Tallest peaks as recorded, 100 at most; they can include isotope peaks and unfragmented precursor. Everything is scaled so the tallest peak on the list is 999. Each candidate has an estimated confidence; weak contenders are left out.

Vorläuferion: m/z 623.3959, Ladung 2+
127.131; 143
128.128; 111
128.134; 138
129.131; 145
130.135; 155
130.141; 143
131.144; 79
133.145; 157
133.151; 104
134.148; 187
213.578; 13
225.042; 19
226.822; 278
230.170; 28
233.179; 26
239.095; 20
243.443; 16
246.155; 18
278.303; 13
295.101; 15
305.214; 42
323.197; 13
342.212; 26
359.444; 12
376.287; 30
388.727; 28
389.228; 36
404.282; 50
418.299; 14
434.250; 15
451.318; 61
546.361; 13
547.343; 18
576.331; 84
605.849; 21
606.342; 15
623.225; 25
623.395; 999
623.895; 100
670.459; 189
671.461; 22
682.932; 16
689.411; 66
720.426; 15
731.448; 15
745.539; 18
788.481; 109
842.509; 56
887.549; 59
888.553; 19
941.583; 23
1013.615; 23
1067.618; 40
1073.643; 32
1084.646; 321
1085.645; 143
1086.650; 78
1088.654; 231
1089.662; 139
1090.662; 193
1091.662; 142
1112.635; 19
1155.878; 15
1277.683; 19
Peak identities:
mz,ion
246.155,y(2) +AR
670.459,y(6)
842.509,y(8) +GD
404.282,b(1) +(+304.21)-V
576.331,b(3) +GD
689.411,b(4) +L
788.481,b(5) +V
887.549,b(6) +V
342.212,y(3)-NH3
376.287,a(1)
623.395,precursor++
305.214,tag ion
127.131,tag reporter
128.128,tag reporter
128.134,tag reporter
129.131,tag reporter
130.135,tag reporter
130.141,tag reporter
131.144,tag reporter
133.145,tag reporter
133.151,tag reporter
134.148,tag reporter
623.895,precursor++ iso1
671.461,y(6) iso1
888.553,b(6) iso1
Leading candidate: (+304.21)-VGDLVVIAR
Match probability: 0.99
PTMs: a TMTpro tag on the N-terminus
Chemical formula: C50[13C]7H101N13[15N]2O15
Mass error: -0.4 ppm
Matched intensity: 60%
Bond coverage: 6 of 8
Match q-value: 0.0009
Taxon: Bdellovibrio bacteriovorus

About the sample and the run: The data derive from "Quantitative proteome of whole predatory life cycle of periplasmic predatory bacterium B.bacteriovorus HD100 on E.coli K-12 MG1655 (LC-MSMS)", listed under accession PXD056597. organism=Bdellovibrio bacteriovorus HD100. Recorded for this sample: strain: HD100 and K-12 MG1655; material: cell pellet; genotype: wild type; medium: Ca/HEPES buffer. Cleavage enzyme: trypsin. MS used: Orbitrap Fusion Lumos.